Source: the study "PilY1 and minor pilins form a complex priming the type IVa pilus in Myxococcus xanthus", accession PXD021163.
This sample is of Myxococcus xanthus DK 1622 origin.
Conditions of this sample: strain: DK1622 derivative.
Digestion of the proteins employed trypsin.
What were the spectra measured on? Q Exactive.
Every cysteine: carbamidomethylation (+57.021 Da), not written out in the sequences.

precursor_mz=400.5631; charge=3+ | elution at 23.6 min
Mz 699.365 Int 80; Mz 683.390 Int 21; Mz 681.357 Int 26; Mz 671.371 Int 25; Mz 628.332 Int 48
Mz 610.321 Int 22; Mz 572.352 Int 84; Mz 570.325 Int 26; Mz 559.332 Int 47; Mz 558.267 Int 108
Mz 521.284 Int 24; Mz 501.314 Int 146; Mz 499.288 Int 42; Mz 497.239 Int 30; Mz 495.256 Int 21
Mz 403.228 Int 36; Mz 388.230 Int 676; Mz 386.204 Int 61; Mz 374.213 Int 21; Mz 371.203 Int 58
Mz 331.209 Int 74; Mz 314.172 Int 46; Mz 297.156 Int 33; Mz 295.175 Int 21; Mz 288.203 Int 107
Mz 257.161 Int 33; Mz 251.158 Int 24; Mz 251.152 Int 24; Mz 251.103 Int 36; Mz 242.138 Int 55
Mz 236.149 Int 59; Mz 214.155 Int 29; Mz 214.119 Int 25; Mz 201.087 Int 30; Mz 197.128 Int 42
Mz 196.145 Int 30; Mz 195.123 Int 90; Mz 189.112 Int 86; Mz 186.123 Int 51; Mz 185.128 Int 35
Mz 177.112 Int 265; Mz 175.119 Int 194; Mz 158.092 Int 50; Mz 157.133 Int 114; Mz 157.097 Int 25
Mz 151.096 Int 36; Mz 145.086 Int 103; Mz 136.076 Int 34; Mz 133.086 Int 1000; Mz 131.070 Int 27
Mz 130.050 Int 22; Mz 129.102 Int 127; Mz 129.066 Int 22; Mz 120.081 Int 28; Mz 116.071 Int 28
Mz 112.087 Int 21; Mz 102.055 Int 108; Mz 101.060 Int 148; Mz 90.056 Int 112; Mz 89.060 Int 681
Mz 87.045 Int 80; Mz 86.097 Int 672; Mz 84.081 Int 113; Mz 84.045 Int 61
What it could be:
  GKEALEALGGVR: very strong, 99%
PTMs: none
Monoisotopic mass: 1198.6670 Da
Error: +0.4 ppm
Bonds covered: 8 of 11
From protein: Protein-export membrane protein SecF (secF, Q1D3B7)
Organism: Myxococcus xanthus
Observed mass: 1198.667 Da
Order not fixed by the main ion series: G1-K2, E3-A4, G10-V11
Interpreted peaks:
Mz 699.365 Int 80 = b7; Mz 683.390 Int 21 = y7-H2O; Mz 681.357 Int 26 = b7-H2O; Mz 671.371 Int 25 = a7; Mz 628.332 Int 48 = b6
Mz 610.321 Int 22 = b6-H2O; Mz 572.352 Int 84 = y6; Mz 570.325 Int 26 = ?; Mz 559.332 Int 47 = ?; Mz 558.267 Int 108 = ?
Mz 521.284 Int 24 = ?; Mz 501.314 Int 146 = y5; Mz 499.288 Int 42 = b5; Mz 497.239 Int 30 = ?; Mz 495.256 Int 21 = ?
Mz 403.228 Int 36 = ?; Mz 388.230 Int 676 = y4; Mz 386.204 Int 61 = b4; Mz 374.213 Int 21 = ?; Mz 371.203 Int 58 = y4-NH3
Mz 331.209 Int 74 = y3; Mz 314.172 Int 46 = int EAL; Mz 297.156 Int 33 = b3-H2O; Mz 295.175 Int 21 = ?; Mz 288.203 Int 107 = ?
Mz 257.161 Int 33 = y2-NH3; Mz 251.158 Int 24 = y5^2+; Mz 251.152 Int 24 = ?; Mz 251.103 Int 36 = ?; Mz 242.138 Int 55 = ?
Mz 236.149 Int 59 = ?; Mz 214.155 Int 29 = ?; Mz 214.119 Int 25 = int GGV; Mz 201.087 Int 30 = ?; Mz 197.128 Int 42 = ?
Mz 196.145 Int 30 = ?; Mz 195.123 Int 90 = ?; Mz 189.112 Int 86 = ?; Mz 186.123 Int 51 = b2; Mz 185.128 Int 35 = ?
Mz 177.112 Int 265 = ?; Mz 175.119 Int 194 = y1; Mz 158.092 Int 50 = y1-NH3; Mz 157.133 Int 114 = ?; Mz 157.097 Int 25 = ?
Mz 151.096 Int 36 = ?; Mz 145.086 Int 103 = ?; Mz 136.076 Int 34 = ?; Mz 133.086 Int 1000 = ?; Mz 131.070 Int 27 = ?
Mz 130.050 Int 22 = ?; Mz 129.102 Int 127 = ?; Mz 129.066 Int 22 = ?; Mz 120.081 Int 28 = ?; Mz 116.071 Int 28 = ?
Mz 112.087 Int 21 = immonium R-NH3; Mz 102.055 Int 108 = immonium E; Mz 101.060 Int 148 = ?; Mz 90.056 Int 112 = ?; Mz 89.060 Int 681 = ?
Mz 87.045 Int 80 = ?; Mz 86.097 Int 672 = immonium L/I; Mz 84.081 Int 113 = immonium K-NH3; Mz 84.045 Int 61 = immonium E-H2O